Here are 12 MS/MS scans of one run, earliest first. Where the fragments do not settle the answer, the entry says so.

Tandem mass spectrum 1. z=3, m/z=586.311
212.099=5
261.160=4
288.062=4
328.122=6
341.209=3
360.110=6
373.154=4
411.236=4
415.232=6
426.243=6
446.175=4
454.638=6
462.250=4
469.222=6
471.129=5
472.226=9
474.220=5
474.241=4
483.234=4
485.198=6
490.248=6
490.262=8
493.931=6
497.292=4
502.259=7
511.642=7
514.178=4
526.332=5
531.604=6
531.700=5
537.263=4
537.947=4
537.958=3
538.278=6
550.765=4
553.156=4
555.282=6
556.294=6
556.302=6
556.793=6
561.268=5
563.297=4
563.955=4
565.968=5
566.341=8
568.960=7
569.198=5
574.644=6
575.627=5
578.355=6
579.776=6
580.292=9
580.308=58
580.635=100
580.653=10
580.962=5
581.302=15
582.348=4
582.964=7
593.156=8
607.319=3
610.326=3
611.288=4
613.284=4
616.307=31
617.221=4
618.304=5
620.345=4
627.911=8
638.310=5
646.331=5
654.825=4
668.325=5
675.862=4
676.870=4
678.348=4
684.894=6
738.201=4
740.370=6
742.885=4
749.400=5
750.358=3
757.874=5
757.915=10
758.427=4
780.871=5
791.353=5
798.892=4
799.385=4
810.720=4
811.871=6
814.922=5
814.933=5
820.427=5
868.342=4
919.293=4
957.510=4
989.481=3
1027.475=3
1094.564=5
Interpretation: QNFQKPGNVKNSPGNK (99%)
Source protein: MICOS complex subunit Mic26 (Apoo, Q9DCZ4)
Taxon: Mus musculus
Neutral mass: 1755.911 Da
Ion assignments: y2+ at 261.160; b3-NH3+ at 373.154; int. QKPG at 411.236; y4+ at 415.232; y5+ at 502.259; y11++ at 556.294; y11++ M+1 at 556.793; precursor-H2O+++ at 580.308; precursor-NH3+++ at 580.635; y6+ at 616.307; y12++ at 620.345; b5+ at 646.331; y13-NH3++ at 675.862; b14-NH3++ at 740.370; y14-NH3++ at 749.400; y14++ at 757.915; y15++ at 814.933; y9+ at 957.510; y11-NH3+ at 1094.564

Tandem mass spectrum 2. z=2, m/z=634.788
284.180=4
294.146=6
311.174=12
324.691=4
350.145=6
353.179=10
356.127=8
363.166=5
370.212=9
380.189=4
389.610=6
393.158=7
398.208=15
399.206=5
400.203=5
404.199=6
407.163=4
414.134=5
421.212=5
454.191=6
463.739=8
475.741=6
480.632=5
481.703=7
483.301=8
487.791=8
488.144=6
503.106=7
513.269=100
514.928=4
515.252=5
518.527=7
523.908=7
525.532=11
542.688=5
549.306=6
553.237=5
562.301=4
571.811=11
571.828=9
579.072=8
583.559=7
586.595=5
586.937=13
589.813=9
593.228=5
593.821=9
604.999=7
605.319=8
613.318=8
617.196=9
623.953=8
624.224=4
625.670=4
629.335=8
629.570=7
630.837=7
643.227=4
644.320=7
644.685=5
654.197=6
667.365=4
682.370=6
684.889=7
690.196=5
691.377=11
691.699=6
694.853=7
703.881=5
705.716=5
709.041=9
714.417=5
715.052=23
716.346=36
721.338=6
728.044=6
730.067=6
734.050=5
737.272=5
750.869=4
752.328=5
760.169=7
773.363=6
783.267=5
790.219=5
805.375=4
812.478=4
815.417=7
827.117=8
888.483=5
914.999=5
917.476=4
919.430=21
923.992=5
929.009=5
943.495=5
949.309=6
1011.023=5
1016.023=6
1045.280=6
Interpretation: DPHGGSPLASPM(+15.99)S (55%); else FDSELASQATAE (10%)
Different peptides fit this precursor.
Neutral mass: 1267.561 Da
Ion assignments for the leading candidate: b3+ at 350.145; b4+ at 407.163; y8+ at 805.375; b10+ at 919.430

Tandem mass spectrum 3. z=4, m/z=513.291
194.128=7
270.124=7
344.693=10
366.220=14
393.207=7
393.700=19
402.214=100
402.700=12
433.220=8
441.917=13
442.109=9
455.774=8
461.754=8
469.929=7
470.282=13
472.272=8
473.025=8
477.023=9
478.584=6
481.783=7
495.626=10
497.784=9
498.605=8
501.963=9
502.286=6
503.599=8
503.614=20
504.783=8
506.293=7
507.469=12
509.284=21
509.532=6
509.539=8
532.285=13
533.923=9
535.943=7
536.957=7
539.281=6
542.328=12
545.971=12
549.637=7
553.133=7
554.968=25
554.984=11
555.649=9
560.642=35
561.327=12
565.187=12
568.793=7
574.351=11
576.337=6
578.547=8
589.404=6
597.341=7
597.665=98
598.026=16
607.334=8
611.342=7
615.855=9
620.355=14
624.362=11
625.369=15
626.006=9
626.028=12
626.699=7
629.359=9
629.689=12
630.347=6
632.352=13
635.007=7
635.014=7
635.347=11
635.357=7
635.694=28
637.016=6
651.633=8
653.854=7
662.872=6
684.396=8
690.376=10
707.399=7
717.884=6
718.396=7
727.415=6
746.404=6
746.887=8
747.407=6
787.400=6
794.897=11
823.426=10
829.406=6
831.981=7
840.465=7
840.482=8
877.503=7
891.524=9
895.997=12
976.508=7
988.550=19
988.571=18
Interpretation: RVFERDPPRLGQGPGKLQ (90%)
Source protein: Vascular non-inflammatory molecule 3 (Vnn3, Q9QZ25)
Taxon: Mus musculus
Neutral mass: 2049.135 Da
Ion assignments: b5++ at 344.693; b6-H2O++ at 393.207; b6-NH3++ at 393.700; b6++ at 402.214; int. FER at 433.220; b11+++ at 441.917; b13+++ at 503.614; b4+ at 532.285; y5+ at 542.328; b15+++ at 554.968; b9-NH3++ at 568.793; b16+++ at 597.665; y12-NH3++ at 615.855; y12++ at 624.362; b17+++ at 635.357; b11-NH3++ at 653.854; b12-NH3++ at 717.884; y7+ at 727.415; b13-NH3++ at 746.404; b15-NH3++ at 823.426; b16++ at 895.997

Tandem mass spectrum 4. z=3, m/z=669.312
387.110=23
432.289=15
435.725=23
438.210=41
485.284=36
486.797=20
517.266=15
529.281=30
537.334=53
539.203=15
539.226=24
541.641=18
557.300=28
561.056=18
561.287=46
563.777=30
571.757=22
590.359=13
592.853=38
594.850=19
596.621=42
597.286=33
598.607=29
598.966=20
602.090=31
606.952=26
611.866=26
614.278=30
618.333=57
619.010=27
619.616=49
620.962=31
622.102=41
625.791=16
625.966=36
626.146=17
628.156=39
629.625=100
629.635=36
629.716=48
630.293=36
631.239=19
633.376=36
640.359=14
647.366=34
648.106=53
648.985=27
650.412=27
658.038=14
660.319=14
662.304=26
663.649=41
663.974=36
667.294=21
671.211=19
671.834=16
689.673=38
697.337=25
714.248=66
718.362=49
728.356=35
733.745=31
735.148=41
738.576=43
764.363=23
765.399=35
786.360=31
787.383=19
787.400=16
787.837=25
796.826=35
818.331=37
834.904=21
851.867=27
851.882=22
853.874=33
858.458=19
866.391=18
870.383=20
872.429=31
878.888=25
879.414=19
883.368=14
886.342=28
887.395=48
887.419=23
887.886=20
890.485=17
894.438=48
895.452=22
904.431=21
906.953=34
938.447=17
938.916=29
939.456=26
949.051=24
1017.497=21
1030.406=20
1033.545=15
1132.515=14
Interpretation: MSSGAHGEEGSARMWKALT (90%)
Source protein: Cytochrome c oxidase subunit 6A1, mitochondrial (Cox6a1, P43024)
Taxon: Mus musculus
Neutral mass: 2004.914 Da
Ion assignments: y4+ at 432.289; precursor-NH3+++ at 663.649; y13++ at 718.362; b15++ at 787.837; b16++ at 851.882; b17-NH3++ at 878.888; b9+ at 886.342; b17++ at 887.395; y17++ at 894.438; b11+ at 1030.406

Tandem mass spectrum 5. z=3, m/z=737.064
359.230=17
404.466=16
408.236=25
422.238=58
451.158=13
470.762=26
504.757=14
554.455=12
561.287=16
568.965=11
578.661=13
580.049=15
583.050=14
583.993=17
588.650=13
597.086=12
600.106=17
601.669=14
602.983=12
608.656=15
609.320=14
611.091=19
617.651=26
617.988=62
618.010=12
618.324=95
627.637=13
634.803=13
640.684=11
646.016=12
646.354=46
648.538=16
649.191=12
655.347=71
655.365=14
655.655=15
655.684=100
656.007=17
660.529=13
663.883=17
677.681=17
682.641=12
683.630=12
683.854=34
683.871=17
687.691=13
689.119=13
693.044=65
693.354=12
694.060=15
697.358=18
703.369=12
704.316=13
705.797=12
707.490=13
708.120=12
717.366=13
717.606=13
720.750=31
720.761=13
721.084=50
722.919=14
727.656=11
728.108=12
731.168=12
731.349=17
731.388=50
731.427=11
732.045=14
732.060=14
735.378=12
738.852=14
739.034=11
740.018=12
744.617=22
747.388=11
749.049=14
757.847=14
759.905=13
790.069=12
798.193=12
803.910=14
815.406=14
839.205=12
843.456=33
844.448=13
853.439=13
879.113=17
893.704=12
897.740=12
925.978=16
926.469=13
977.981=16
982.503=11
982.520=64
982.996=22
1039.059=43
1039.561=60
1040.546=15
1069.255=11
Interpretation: HRPIPNQPPTAAHTANFLLN (90%)
Source protein: ATP-citrate synthase (Acly, Q91V92)
Taxon: Mus musculus
Neutral mass: 2208.170 Da
Ion assignments: y3+ at 359.230; b7++ at 422.238; b8++ at 470.762; y13++ at 683.854; precursor-NH3+++ at 731.388; b14++ at 759.905; b7+ at 843.456; y16++ at 853.439; b17++ at 925.978; y9-H2O+ at 982.503; b18++ at 982.520; b19++ at 1039.059; b19++ M+1 at 1039.561

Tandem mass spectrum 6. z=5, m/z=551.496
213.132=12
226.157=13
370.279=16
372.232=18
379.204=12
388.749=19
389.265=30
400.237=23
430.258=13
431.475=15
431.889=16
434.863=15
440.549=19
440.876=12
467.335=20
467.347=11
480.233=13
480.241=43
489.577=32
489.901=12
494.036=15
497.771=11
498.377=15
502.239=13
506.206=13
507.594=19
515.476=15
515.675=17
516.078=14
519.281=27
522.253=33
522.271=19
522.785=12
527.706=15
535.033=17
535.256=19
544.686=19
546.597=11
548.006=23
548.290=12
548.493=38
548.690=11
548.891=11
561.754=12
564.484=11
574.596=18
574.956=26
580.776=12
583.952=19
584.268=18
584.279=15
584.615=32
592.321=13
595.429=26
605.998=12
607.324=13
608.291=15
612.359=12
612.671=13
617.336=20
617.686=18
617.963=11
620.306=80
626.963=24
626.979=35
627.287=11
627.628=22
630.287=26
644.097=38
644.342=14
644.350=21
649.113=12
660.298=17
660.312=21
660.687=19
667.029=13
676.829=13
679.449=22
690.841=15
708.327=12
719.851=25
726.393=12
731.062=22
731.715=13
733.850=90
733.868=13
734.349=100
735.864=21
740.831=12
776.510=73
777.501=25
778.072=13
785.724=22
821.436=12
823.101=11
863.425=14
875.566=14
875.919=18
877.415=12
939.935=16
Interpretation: RTAAYGHFGRDSFPWEVPKKLKY (90%)
Source protein: S-adenosylmethionine synthase isoform type-2 (Mat2a, Q3THS6)
Taxon: Mus musculus
Neutral mass: 2752.444 Da
Ion assignments: int. KKL at 370.279; a4+ at 372.232; y6++ at 388.749; b4+ at 400.237; b12+++ at 440.549; int. PKKL at 467.335; b13+++ at 489.577; int. KKLK at 498.377; b15+++ at 583.952; a6+ at 592.321; int. PKKLK at 595.429; b11-NH3++ at 608.291; y15+++ at 617.336; b6+ at 620.306; b16+++ at 626.963; b12++ at 660.312; y5+ at 679.449; y18+++ at 731.062; b13++ at 733.850; b13++ M+1 at 734.349; y6+ at 776.510; y7+ at 875.566; b16++ at 939.935

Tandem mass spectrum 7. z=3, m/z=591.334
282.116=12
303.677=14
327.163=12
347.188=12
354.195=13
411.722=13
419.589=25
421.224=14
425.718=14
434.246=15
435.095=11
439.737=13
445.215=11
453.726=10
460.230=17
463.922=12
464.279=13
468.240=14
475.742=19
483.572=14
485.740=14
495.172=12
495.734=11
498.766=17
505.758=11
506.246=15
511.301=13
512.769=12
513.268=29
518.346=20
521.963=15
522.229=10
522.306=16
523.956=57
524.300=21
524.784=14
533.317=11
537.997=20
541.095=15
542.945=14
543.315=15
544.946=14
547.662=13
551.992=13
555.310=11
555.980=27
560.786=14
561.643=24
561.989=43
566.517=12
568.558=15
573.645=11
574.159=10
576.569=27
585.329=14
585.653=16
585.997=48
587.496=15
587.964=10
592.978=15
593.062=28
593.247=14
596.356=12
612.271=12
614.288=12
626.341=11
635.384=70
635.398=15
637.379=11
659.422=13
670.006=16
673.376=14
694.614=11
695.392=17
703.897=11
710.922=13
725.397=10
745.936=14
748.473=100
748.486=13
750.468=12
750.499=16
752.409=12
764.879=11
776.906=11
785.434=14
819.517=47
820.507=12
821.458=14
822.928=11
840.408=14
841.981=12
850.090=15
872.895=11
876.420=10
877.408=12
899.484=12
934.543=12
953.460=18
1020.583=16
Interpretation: GSHKITQSNAILRYIA (50%); else GSHKITQSNAILRYLA (50%)
Leucine and isoleucine cannot be told apart here.
Neutral mass: 1770.980 Da
Ion assignments for the leading candidate: b3+ at 282.116; b6-H2O++ at 303.677; b9-H2O++ at 468.240; b10++ at 512.769; y4+ at 522.306; y14+++ at 543.315; b11-NH3++ at 560.786; precursor-H2O+++ at 585.329; precursor-NH3+++ at 585.653; y5+ at 635.384; y12-NH3++ at 673.376; b13-NH3++ at 695.392; b13++ at 703.897; y13++ at 745.936; y6+ at 748.473; b7+ at 752.409; b14-NH3++ at 776.906; b14++ at 785.434; y7+ at 819.517; b15++ at 841.981; y9+ at 1020.583

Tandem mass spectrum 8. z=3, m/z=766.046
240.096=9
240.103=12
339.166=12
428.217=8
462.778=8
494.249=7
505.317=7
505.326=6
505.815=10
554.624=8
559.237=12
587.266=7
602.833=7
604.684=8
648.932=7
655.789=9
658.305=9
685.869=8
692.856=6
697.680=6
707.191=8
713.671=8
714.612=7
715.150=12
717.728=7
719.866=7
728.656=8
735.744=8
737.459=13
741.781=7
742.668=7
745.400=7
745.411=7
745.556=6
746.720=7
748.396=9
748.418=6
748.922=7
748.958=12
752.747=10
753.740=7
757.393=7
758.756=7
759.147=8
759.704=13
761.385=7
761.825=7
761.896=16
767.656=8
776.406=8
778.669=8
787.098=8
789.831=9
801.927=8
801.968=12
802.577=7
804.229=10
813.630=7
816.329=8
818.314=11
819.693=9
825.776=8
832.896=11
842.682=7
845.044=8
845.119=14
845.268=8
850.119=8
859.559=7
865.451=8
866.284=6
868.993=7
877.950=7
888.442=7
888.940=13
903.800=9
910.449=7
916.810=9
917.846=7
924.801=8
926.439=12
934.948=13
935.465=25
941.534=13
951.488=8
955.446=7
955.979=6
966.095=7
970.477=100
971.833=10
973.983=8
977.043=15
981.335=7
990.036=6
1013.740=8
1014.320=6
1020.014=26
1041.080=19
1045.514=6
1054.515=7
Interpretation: (+42.01)-AGSVADSDAVVKLDDGHLNNSLG (90%)
Source protein: Galectin-related protein (Lgalsl, Q8VED9)
Taxon: Mus musculus
Neutral mass: 2295.116 Da
Ion assignments: b3-H2O+ at 240.096; b4-H2O+ at 339.166; b5+ at 428.217; y15++ at 776.406; b9+ at 816.329; b18-NH3++ at 888.442; b18-NH3++ M+1 at 888.940; y9+ at 926.439; y18++ at 934.948; y19++ at 970.477; y20++ at 1020.014; b21-H2O++ at 1045.514; b21++ at 1054.515

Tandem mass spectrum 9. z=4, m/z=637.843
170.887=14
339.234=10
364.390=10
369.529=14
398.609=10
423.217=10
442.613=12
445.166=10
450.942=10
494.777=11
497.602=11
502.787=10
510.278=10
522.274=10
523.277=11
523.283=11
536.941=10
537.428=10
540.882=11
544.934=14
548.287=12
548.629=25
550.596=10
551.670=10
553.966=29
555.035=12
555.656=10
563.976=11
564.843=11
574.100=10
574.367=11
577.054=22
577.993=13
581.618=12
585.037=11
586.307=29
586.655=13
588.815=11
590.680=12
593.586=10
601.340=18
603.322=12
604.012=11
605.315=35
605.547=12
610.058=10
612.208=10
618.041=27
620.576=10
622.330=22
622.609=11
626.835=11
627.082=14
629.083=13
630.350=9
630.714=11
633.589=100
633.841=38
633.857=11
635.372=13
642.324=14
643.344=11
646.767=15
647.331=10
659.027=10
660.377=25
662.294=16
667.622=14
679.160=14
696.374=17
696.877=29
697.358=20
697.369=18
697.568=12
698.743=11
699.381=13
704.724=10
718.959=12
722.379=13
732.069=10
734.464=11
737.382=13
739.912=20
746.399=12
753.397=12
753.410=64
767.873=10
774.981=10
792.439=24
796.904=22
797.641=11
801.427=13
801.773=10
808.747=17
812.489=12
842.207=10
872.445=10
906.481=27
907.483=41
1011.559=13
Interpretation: (+42.01)-TGRGTSSRFLTSVLHNGLGRYVQ (90%)
Source protein: Large ribosomal subunit protein mL43 (Mrpl43, Q99N89)
Taxon: Mus musculus
Neutral mass: 2547.343 Da
Ion assignments: b8++ at 423.217; y9++ at 522.274; b15+++ at 548.287; b16+++ at 586.307; b17+++ at 605.315; y5+ at 622.330; precursor-NH3++++ at 633.589; precursor-NH3++++ M+1 at 633.841; b12++ at 647.331; b13++ at 696.877; y13++ at 722.379; b14++ at 753.410; y7+ at 792.439; b22+++ at 801.427; y8+ at 906.481; b17++ at 907.483

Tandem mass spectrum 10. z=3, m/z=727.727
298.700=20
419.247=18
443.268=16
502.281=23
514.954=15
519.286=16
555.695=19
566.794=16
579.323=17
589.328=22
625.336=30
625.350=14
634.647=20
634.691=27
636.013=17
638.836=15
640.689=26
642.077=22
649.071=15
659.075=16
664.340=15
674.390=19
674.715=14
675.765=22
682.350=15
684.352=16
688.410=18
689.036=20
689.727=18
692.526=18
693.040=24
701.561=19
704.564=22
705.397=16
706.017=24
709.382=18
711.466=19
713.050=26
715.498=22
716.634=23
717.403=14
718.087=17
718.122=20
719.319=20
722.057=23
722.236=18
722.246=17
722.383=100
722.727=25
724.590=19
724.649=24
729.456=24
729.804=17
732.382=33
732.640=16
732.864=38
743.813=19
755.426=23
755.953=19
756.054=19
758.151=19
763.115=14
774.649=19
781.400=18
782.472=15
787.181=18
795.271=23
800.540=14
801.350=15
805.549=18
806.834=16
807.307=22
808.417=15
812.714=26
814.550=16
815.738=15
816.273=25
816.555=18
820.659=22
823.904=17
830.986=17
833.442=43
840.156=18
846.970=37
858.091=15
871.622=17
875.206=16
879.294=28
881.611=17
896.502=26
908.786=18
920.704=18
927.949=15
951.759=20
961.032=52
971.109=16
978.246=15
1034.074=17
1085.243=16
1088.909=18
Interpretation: NFQVTKLFAEAVQKSRTVD (90%)
Source protein: Carbamoyl-phosphate synthase [ammonia], mitochondrial (Cps1, Q8C196)
Taxon: Mus musculus
Neutral mass: 2180.159 Da
Ion assignments: y9++ at 502.281; y10++ at 566.794; b11++ at 625.336; y17+++ at 640.689; y6+ at 705.397; precursor-NH3+++ at 722.057; y13++ at 732.382; y7+ at 833.442; y15++ at 846.970; y16++ at 896.502; y18++ at 1034.074

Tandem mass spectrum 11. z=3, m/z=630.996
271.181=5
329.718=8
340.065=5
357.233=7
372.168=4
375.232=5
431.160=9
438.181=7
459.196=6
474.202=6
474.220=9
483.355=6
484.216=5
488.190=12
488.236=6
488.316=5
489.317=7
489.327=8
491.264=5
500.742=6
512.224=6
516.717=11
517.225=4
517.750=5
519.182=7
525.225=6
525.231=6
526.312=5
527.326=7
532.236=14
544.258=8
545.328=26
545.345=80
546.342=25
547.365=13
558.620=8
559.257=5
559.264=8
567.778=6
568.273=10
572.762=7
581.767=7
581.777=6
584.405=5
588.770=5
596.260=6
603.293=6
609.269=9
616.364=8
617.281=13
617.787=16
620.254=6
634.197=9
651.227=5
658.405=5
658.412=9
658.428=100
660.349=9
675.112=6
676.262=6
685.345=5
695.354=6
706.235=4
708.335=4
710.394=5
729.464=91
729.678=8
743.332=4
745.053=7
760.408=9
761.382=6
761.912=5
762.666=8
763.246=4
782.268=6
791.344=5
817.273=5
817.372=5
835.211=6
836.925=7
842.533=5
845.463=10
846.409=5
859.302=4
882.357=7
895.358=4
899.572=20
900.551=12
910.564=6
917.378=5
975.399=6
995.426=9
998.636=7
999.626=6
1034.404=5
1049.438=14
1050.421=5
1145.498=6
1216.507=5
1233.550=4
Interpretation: VGAFFSYCSSLAAVLLRS (90%)
Source protein: Zinc finger FYVE domain-containing protein 26 (Zfyve26, Q5DU37)
Taxon: Mus musculus
Neutral mass: 1889.966 Da
Ion assignments: y6++ at 329.718; y3+ at 375.232; y4+ at 488.316; y6+ at 658.428; y7+ at 729.464; y8+ at 842.533; b10+ at 1049.438; b12+ at 1233.550

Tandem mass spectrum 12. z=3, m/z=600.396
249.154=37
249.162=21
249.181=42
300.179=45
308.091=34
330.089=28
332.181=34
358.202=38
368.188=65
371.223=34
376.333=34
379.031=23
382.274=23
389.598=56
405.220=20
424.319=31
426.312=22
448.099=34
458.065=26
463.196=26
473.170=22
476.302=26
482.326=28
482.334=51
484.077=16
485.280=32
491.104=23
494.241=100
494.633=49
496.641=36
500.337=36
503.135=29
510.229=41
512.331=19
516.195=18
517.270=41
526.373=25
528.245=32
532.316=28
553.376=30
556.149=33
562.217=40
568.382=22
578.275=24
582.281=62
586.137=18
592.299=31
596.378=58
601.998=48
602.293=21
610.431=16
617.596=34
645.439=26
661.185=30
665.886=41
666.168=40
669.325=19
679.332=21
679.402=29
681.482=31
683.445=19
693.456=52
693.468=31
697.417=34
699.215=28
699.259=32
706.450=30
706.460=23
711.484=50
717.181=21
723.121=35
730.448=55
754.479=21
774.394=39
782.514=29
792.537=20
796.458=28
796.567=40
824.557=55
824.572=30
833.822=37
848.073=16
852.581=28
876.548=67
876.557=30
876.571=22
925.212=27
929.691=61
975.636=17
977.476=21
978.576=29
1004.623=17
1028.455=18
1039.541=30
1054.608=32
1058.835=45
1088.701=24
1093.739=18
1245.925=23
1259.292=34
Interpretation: AKLLALTLVGLVLALYK (90%)
Source protein: Serum paraoxonase/arylesterase 1 (Pon1, P52430)
Taxon: Mus musculus
Neutral mass: 1798.166 Da
Ion assignments: b5++ at 249.181; b4+ at 426.312; b6+ at 610.431; b7-H2O+ at 693.468; y6+ at 706.450; b7+ at 711.484; a8+ at 796.567; b8+ at 824.557; y8+ at 876.557; y9+ at 975.636; y10+ at 1088.701; b11+ at 1093.739

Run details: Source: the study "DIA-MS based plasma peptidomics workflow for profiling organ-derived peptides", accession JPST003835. The sample was taken from Mus musculus. Sample conditions: material: liver; extract: endogenous peptide extract. Keep in mind that nobody digested this sample with a protease before measuring it. MS/MS acquired on timsTOF HT.